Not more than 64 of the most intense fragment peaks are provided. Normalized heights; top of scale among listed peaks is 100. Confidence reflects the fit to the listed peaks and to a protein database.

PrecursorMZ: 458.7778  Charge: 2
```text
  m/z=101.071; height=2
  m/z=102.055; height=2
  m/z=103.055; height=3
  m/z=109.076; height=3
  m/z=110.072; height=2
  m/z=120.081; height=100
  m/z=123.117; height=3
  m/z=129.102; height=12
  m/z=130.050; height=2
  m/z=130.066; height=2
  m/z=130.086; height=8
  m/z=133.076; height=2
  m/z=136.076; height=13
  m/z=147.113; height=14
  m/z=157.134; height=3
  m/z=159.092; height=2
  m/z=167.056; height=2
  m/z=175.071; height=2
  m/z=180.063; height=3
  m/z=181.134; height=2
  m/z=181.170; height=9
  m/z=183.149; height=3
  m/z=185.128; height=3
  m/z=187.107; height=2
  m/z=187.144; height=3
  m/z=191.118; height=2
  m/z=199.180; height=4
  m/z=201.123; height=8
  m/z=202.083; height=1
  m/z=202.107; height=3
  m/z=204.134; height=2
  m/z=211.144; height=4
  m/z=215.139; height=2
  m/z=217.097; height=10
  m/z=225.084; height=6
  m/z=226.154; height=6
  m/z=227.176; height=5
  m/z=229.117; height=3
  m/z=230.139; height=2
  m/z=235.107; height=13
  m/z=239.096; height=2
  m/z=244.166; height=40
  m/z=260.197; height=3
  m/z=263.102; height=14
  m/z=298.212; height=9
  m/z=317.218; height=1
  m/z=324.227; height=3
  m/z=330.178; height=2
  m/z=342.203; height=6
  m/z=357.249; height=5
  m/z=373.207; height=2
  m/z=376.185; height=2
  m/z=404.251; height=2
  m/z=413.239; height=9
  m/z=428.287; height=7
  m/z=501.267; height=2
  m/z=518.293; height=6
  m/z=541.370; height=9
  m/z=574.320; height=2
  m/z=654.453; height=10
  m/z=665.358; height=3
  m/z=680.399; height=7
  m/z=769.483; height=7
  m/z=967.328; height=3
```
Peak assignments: 147.11 [y1], 244.17 [y2], 357.25 [y3], 428.29 [y4], 541.37 [y5], 654.45 [y6], 769.48 [y7], 263.10 [b2], 376.19 [b3], 129.10 [y1-18], 130.09 [y1-17], 226.15 [y2-18], 235.11 [a2], 157.13 [LA-28 internal], 183.15 [LP-28 internal], 185.13 [LA internal], 199.18 [IL-28 internal], 201.12 [DI-28 internal], 211.14 [LP internal], 227.18 [IL internal], 229.12 [DI internal], 298.21 [ILA internal], 342.20 [DIL internal], 413.24 [DILA internal], 120.08 [imm. F]
Rank 1: FDILALPK (0.99)
PTMs: none
Theoretical neutral mass: 915.5430 Da
Error: -2.1 ppm
Cleavages seen: 7 of 7
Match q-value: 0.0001
From protein: Uncharacterized protein (LOC100535760, A0AC58GL11)
Protein positions: 400-407
Measured neutral mass: 915.541 Da
Stretches of unproven order: none

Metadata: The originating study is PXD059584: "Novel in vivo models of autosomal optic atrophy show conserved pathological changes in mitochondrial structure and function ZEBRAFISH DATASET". The specimen is from Danio rerio. Conditions of this sample: material: larval heads. Protease for the digest: trypsin. Run on Q Exactive. Fragment peaks have been charge-reduced to 1+ wherever their charge could be determined.